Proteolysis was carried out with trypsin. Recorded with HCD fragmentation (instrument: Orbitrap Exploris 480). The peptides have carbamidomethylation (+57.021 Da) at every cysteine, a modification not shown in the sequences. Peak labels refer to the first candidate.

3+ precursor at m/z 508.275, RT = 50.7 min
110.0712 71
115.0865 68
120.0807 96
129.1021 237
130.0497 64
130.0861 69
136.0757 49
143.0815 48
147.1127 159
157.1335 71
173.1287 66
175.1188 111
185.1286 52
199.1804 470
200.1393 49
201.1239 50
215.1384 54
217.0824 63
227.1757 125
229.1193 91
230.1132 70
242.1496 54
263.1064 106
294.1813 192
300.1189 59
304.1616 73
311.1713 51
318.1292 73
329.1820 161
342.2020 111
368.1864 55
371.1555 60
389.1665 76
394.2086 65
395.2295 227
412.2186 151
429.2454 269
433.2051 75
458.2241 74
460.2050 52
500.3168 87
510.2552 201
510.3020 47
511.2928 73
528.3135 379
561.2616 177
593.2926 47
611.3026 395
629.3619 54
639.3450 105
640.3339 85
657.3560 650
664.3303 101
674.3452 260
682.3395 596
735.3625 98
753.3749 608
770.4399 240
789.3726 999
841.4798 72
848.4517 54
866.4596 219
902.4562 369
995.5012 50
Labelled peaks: 657.3560 is b6, 753.3749 is y7, 682.3395 is y6, 611.3026 is y5, 528.3135 is b5, 429.2454 is b4, 770.4399 is b7, 129.1021 is y1-H2O, 395.2295 is y3, 866.4596 is y8, 510.2552 is y4, 294.1813 is y2, 329.1820 is b6^2+, 147.1127 is y1, 412.2186 is b4-NH3, 342.2020 is internal-VEL, 639.3450 is b6-H2O, 664.3303 is y6-H2O, 735.3625 is y7-H2O, 120.0807 is imm F, 229.1193 is internal-VE, 500.3168 is a5, 640.3339 is b6-NH3, 389.1665 is internal-ATDT, 458.2241 is internal-TQVE, 318.1292 is internal-TDT, 841.4798 is b8, 157.1335 is internal-LA-CO, 230.1132 is internal-TQ, 130.0861 is y1-NH3, 115.0865 is internal-AA-CO, 217.0824 is internal-TD, 300.1189 is internal-TDT-H2O, 368.1864 is y7-H2O^2+, 848.4517 is y8-H2O, 629.3619 is a6, 185.1286 is internal-LA, 201.1239 is internal-VE-CO, 995.5012 is y9, 200.1393 is b2, 143.0815 is internal-AA, 510.3020 is b5-H2O, 593.2926 is y5-H2O
ID: KATQVELAATDTFK (confident)
Modified residues: none | Elemental formula: C67H111N17O23 | Theoretical neutral mass: 1521.8039 Da | Cleavages seen: 11 of 13 | Order taken from the database: K1-A2, T3-Q4